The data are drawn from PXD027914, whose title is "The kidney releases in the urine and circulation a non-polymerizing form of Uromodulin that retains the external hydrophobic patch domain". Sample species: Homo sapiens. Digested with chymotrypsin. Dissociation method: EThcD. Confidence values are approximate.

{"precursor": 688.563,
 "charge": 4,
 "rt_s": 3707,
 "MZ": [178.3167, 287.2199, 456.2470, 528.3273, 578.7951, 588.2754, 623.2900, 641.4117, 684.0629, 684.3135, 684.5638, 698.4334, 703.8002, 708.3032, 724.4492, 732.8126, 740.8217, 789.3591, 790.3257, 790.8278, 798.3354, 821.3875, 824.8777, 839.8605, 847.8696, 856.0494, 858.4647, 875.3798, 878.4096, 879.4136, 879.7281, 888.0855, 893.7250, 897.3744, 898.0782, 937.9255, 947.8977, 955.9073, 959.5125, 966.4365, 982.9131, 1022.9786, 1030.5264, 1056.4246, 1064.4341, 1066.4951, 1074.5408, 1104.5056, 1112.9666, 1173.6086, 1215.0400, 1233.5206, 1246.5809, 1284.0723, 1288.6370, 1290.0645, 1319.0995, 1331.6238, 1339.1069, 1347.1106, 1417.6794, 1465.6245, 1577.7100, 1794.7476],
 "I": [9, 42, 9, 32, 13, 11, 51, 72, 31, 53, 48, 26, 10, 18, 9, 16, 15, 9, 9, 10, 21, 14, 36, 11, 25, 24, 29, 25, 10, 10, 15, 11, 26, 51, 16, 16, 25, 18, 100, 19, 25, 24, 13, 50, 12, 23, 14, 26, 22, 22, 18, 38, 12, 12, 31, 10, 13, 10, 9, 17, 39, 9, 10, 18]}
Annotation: 740.8217 -> y13^2 | 798.3354 -> y14^2 | 847.8696 -> y15^2 | 955.9073 -> y17^2 | 1064.4341 -> y19^2 | 708.3032 -> z6 | 821.3875 -> z7 | 878.4096 -> z8 | 1104.5056 -> z10 | 588.2754 -> z11^2 | 732.8126 -> z13^2 | 790.3257 -> z14^2 | 839.8605 -> z15^2 | 897.3744 -> z16^2 | 947.8977 -> z17^2 | 1056.4246 -> z19^2 | 1112.9666 -> z20^2 | 1233.5206 -> z23^2 | 1290.0645 -> z24^2 | 578.7951 -> b11^2 | 287.2199 -> c2 | 528.3273 -> c5 | 641.4117 -> c6 | 698.4334 -> c7 | 858.4647 -> c8 | 959.5125 -> c9 | 1074.5408 -> c10 | 1173.6086 -> c11 | 1288.6370 -> c12 | 1417.6794 -> c13 | 1577.7100 -> c14 | 789.3591 -> c14^2 | 824.8777 -> c15^2 | 937.9255 -> c17^2 | 966.4365 -> c18^2 | 1022.9786 -> c19^2 | 1066.4951 -> c20^2 | 1215.0400 -> c22^2 | 856.0494 -> c23^3 | 1319.0995 -> c24^2 | 879.7281 -> c24^3 | 879.4136 -> z8+1 | 1465.6245 -> z13+1 | 1794.7476 -> z16+1 | 684.0629 -> p-18^4 | 684.3135 -> p-17^4 | 684.5638 -> p-17^4 M+1 | 790.8278 -> z14^2 M+1
Match: RLSPGLGC(cam)TDVDEC(cam)AEPGLSHC(cam)HAL, very strong
Modifications: carbamidomethylation on C8, carbamidomethylation on C14 and carbamidomethylation on C22
Chemical formula: C112H179N35O40S3
Calculated mass: 2750.2211 Da
Matched intensity: 82%
Bonds covered: 20 of 24
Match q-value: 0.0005
From protein: Uromodulin (UMOD, P07911)
Taxon: Homo sapiens